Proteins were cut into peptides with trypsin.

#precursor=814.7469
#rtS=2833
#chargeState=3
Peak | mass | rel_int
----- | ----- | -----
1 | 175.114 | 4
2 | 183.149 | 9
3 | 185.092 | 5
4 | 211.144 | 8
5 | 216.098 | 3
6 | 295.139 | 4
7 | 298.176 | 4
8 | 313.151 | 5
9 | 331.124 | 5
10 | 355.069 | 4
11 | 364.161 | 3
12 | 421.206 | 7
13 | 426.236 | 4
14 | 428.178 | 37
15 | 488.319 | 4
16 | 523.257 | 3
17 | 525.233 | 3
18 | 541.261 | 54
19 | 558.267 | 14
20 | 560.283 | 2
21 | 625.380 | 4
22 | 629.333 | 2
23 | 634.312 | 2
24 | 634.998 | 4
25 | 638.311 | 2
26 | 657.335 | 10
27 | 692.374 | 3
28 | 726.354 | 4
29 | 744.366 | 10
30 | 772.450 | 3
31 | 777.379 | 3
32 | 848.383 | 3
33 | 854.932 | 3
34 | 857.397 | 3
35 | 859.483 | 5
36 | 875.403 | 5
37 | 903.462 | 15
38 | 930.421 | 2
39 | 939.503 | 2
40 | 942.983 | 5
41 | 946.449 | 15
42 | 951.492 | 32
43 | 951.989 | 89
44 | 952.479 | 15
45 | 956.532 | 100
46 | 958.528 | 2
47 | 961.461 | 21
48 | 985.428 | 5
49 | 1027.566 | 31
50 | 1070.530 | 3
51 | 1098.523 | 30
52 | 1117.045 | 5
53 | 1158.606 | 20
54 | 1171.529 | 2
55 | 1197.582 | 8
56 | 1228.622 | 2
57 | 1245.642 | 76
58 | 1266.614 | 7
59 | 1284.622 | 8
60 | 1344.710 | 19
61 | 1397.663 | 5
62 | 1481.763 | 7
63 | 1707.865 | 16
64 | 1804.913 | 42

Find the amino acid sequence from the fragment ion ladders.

At charge 3+, a precursor m/z of 814.7469 gives a neutral mass of 2441.219 Da.

Take water plus a proton (19.018) as the start and read the y series from the C-terminus:
y? 488.319: +469.301 = a gap, left open
y? 625.380: +137.061 = H
y? 772.450: +147.070 = F
y? 859.483: +87.033 = S
y? 956.532: +97.049 = P
y? 1027.566: +71.034 = A
y? 1158.606: +131.040 = M
y? 1245.642: +87.036 = S
y? 1344.710: +99.068 = V
y? 1481.763: +137.053 = H
y? 1707.865: +226.102 = perhaps E + P (order unknown)
y? 1804.913: +97.048 = P
Gap between the last y ion and the whole peptide (MH+): 637.31 = a gap, left open

With a proton (1.007) as the starting point, the b ladder from the N-terminus reads:
b2 211.144: +210.137 = perhaps L/I + P (order unknown)
b3 298.176: +87.032 = S
b4 426.236: +128.060 = Q
b5 541.261: +115.025 = D
b6 638.311: +97.050 = P
b? 961.461: +323.150 = perhaps H + W (order unknown)
b? 1098.523: +137.062 = H
b? 1197.582: +99.059 = V
b? 1284.622: +87.040 = S

From these steps alone: {210.137}SQDPP{226.102}HVSMAPSFH{469.301}.

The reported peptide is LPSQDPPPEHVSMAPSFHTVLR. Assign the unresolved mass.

The gap of 210.137 is LP, calculated 210.137.
The gap of 226.102 is PE, calculated 226.095.
The gap of 469.301 is TVLR, calculated 469.301.
Total: 2441.216 Da calculated, 2441.219 Da from the precursor.

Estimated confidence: very high, 99%
Fragment assignments:
  183.15 a2
  185.09 int(PS)
  211.14 b2
  216.10 int(SQ)
  295.14 int(PSQ-H2O)
  298.18 b3
  313.15 int(PSQ)
  331.12 int(SQD)
  364.16 int(PEH)
  421.21 int(PPPE)
  426.24 b4
  428.18 int(PSQD)
  488.32 y4
  523.26 b5-H2O
  525.23 int(PSQDP)
  541.26 b5
  558.27 int(PPPEH)
  560.28 int(PPEHV)
  625.38 y5
  638.31 b6
  657.34 int(PPPEHV)
  772.45 y6
  859.48 y7
  939.50 y8-NH3
  942.98 y17-NH3²⁺
  951.49 y17²⁺
  956.53 y8
  961.46 b9
  1027.57 y9
  1070.53 a10
  1098.52 b10
  1158.61 y10
  1197.58 b11
  1228.62 y11-NH3
  1245.64 y11
  1266.61 b12-H2O
  1284.62 b12
  1344.71 y12
  1397.66 b13-H2O
  1481.76 y13
  1707.87 y15
  1804.91 y16